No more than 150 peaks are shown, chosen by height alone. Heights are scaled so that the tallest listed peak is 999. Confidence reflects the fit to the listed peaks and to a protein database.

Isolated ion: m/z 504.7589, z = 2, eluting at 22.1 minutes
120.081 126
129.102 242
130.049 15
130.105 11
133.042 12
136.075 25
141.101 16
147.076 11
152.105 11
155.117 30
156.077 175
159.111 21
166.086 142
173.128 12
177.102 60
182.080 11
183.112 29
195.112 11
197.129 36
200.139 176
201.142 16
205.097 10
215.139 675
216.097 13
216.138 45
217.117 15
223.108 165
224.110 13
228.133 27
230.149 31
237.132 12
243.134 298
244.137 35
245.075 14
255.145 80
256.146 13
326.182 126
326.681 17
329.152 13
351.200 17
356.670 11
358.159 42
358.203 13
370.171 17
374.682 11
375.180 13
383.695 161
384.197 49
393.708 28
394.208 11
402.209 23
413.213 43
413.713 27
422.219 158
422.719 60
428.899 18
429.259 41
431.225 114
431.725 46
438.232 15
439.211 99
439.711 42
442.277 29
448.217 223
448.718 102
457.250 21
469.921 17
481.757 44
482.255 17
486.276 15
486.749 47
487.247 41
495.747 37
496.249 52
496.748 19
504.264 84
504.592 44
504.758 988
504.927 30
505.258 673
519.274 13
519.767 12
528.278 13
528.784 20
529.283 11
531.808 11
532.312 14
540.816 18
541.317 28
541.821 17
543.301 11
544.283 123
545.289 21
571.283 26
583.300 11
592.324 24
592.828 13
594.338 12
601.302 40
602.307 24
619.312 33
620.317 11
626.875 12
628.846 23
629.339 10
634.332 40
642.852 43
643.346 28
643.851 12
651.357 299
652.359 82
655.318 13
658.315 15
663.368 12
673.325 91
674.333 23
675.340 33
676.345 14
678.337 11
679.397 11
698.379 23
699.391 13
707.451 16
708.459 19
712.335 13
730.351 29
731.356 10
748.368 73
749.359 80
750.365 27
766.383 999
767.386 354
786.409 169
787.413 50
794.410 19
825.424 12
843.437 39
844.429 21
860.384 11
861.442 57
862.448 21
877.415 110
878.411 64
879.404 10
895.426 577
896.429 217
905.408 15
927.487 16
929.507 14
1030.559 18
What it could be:
  LEDGRSKGF, firm, 99%
Chemical formula: C43H69N13O15
Bonds covered: 8 of 8
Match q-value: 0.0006
From protein: Polyadenylate-binding protein 4 (PABPC4, Q13310)
Protein's organism: Homo sapiens
Precursor neutral mass: 1007.503 Da
Specificity: one end was not made by the enzyme
Order not fixed by the main ion series: none
Fragment annotation:
F immonium	120.08
y1	166.09
y2-H2O	205.10
a2	215.14
y2	223.11
y2+i	224.11
b2	243.13
b2+i	244.14
internal ED	245.08
y6^2	326.18
y6^2+i	326.68
y3	351.20
b3	358.16
y7-NH3^2	375.18
y7^2	383.70
y7^2+i	384.20
b7^2	393.71
b7^2+i	394.21
b8-H2O^2	413.21
b8-H2O^2+i	413.71
b8^2	422.22
b8^2+i	422.72
internal GRSK	429.26
y4	438.23
y8-H2O^2	439.21
y8-H2O^2+i	439.71
y8^2	448.22
y8^2+i	448.72
p-NH3^2	496.25
p-NH3^2+i	496.75
p^2	504.76
p^2+i	505.26
b5	571.28
y5	594.34
y6-NH3	634.33
y6	651.36
y6+i	652.36
b6	658.32
y7-H2O	748.37
y7-NH3	749.36
y7-NH3+i	750.37
y7	766.38
y7+i	767.39
b7	786.41
b7+i	787.41
b8-H2O	825.42
b8	843.44
y8-H2O	877.42
y8-H2O+i	878.41
y8	895.43
y8+i	896.43

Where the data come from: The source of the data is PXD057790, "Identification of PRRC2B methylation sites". The sample under study is from Homo sapiens. Anti-HA immunoprecipitation from HEK 293T cells; S-trap digestion with chymotrypsin, reduction and alkylation, Oasis HLB cleanup; nanoAcquity nanoLC on Q Exactive Plus, DDA Top10; Proteome Discoverer search for arginine methylation. Recorded for this sample: strain: HEK 293T; extract: chymotrypsin digest. Enzyme used for proteolysis: chymotrypsin. The technique used to fragment the peptides was HCD.